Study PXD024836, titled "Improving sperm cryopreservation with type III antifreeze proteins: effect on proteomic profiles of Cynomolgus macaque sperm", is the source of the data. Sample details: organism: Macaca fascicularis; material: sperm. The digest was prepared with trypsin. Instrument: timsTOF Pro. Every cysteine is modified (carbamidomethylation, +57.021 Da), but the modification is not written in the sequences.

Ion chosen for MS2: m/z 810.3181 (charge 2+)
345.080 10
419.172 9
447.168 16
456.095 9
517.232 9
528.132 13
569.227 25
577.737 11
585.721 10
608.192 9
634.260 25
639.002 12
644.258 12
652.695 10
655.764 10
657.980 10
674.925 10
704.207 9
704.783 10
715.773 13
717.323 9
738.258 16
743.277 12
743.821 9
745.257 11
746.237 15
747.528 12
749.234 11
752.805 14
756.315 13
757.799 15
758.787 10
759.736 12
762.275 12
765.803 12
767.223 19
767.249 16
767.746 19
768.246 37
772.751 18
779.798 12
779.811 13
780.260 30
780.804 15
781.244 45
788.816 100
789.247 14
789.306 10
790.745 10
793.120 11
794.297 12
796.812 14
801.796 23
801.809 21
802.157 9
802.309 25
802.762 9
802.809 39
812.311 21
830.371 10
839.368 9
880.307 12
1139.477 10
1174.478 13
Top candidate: DGHHCCLK(carb)CFDK
Posterior probability: 0.30
Lower-ranked matches: DGHHCCLKCFDK(carb) [0.10]; something unlisted [0.60]
The fragments leave the site open.
What each peak is (best match): 419.172 (a4); 447.168 (b4); 569.227 (y4); 655.764 (y9++); 752.805 (y11++); 767.223 (b6); 801.809 (precursor-NH3++); 802.309 (precursor-NH3++ isotope); 802.809 (precursor-NH3++ 2nd isotope); 880.307 (b7)